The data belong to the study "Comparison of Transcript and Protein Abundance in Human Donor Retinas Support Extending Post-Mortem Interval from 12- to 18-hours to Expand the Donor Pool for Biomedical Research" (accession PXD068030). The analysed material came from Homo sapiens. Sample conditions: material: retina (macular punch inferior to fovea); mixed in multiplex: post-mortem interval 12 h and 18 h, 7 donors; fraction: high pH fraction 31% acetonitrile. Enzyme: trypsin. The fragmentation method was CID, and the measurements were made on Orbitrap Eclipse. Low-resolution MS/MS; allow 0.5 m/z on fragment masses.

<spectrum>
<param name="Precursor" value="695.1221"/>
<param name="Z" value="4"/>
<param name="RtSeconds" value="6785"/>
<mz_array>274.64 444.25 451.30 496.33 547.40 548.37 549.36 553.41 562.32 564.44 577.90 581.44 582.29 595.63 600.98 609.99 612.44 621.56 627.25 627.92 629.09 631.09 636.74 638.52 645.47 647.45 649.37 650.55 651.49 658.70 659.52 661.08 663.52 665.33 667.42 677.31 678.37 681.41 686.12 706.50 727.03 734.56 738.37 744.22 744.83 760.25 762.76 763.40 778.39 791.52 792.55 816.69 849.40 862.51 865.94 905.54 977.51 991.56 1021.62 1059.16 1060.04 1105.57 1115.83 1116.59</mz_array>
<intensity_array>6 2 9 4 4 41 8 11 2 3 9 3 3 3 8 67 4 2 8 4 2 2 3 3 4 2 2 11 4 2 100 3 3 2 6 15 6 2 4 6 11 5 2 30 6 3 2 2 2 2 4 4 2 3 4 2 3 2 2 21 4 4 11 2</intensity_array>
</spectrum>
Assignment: (tmtpro)-NSEVYQEVQAMFDTLGIPK(tmtpro) [0.90]
Mods: a TMTpro tag on the N-terminus and a TMTpro tag on K19
Precursor mass error: -0.3 ppm
Bonds covered: 6 of 18
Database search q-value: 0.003
From protein: Protein FAM98B (FAM98B, Q52LJ0)
Position in protein: 143-161
Organism: Homo sapiens
Residues the ladder does not order: N1-V4, Y5-E7, V8-A10, M11-G16
Interpreted peaks: 451.30 -> y1, 548.37 -> y2, 663.52 -> y9^2+, 734.56 -> b4, 577.90 -> b7^2+, 727.03 -> b10^2+, 1059.16 -> b16^2+, 1115.83 -> b17^2+, 549.36 -> y2 13C